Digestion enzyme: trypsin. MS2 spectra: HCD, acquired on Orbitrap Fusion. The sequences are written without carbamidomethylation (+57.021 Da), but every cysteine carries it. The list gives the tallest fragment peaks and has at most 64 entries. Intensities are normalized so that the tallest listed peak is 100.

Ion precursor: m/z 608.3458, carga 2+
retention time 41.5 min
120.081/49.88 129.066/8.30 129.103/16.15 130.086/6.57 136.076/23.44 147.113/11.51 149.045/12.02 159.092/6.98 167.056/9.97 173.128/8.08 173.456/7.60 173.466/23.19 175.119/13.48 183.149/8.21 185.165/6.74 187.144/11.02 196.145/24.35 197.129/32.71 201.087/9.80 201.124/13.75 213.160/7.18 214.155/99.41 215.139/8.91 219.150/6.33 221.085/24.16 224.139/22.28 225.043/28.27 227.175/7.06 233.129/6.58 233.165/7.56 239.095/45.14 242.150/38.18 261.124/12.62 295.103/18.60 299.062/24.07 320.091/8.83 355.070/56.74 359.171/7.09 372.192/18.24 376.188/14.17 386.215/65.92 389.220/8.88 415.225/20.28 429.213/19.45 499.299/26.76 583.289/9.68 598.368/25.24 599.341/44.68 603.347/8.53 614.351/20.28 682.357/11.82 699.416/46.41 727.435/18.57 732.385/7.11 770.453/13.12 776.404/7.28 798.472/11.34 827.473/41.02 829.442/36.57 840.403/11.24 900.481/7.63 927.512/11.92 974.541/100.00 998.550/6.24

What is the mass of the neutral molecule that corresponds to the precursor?
1214.677 Da, i.e. (m/z − 1.00728) × 2.

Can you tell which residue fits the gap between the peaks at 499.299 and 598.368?
Between the peaks lies a gap of 99.069, matching valine (V), for which the residue mass is 99.068.

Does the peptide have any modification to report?
None.

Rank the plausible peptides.
QIFGATVIPNR
P(correct): 99%

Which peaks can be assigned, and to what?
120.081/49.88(Imm-F) 129.066/8.30(int(GA)) 129.103/16.15(?) 130.086/6.57(?) 136.076/23.44(?) 147.113/11.51(?) 149.045/12.02(?) 159.092/6.98(?) 167.056/9.97(?) 173.128/8.08(int(TV-CO)) 173.456/7.60(?) 173.466/23.19(?) 175.119/13.48(y1) 183.149/8.21(?) 185.165/6.74(int(VI-CO)) 187.144/11.02(?) 196.145/24.35(?) 197.129/32.71(?) 201.087/9.80(?) 201.124/13.75(int(TV)) 213.160/7.18(int(VI)) 214.155/99.41(a2) 215.139/8.91(?) 219.150/6.33(?) 221.085/24.16(?) 224.139/22.28(b2-H2O) 225.043/28.27(?) 227.175/7.06(?) 233.129/6.58(?) 233.165/7.56(?) 239.095/45.14(?) 242.150/38.18(b2) 261.124/12.62(?) 295.103/18.60(?) 299.062/24.07(?) 320.091/8.83(?) 355.070/56.74(?) 359.171/7.09(?) 372.192/18.24(b3-NH3) 376.188/14.17(?) 386.215/65.92(y3) 389.220/8.88(b3) 415.225/20.28(?) 429.213/19.45(b4-NH3) 499.299/26.76(y4) 583.289/9.68(?) 598.368/25.24(y5) 599.341/44.68(precursor-H2O 2+) 603.347/8.53(?) 614.351/20.28(?) 682.357/11.82(?) 699.416/46.41(y6) 727.435/18.57(?) 732.385/7.11(?) 770.453/13.12(y7) 776.404/7.28(?) 798.472/11.34(?) 827.473/41.02(y8) 829.442/36.57(?) 840.403/11.24(?) 900.481/7.63(?) 927.512/11.92(?) 974.541/100.00(y9) 998.550/6.24(?)

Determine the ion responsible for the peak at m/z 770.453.
The peak at m/z 770.453 is the ion y7, which here means the last 7 residues (ATVIPNR), charge 1+.